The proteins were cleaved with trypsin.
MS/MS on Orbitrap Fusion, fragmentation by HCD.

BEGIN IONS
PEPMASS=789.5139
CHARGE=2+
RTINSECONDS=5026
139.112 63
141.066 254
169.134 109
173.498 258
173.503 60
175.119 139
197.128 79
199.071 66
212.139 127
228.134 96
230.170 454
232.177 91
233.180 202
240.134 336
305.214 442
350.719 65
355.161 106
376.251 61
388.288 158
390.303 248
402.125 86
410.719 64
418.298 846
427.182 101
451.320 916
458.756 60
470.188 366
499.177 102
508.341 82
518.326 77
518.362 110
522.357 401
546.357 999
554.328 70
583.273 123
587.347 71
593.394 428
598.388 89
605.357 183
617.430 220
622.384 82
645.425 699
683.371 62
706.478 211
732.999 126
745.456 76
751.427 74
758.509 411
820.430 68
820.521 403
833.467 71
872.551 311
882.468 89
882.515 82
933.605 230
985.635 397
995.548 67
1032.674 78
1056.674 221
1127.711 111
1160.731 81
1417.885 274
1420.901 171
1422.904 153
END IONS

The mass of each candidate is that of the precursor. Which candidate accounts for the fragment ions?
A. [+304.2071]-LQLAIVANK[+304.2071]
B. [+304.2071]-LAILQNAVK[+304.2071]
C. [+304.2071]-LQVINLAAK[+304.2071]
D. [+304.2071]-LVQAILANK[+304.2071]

C
Counting the matched b and y ions gives 6 for A, 4 for B, 16 for C and 6 for D.

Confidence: 99%
Peak assignments: 546.357 b2 | 451.320 y1 | 418.298 b1 | 645.425 b3 | 305.214 tag ion | 593.394 y3 | 758.509 b4 | 820.521 y5 | 522.357 y2 | 985.635 b6 | 872.551 b5 | 390.303 a1 | 933.605 y6 | 1056.674 b7 | 617.430 a3 | 706.478 y4 | 1127.711 b8 | 518.362 a2 | 228.134 internal-QV | 1160.731 y8 | 1032.674 y7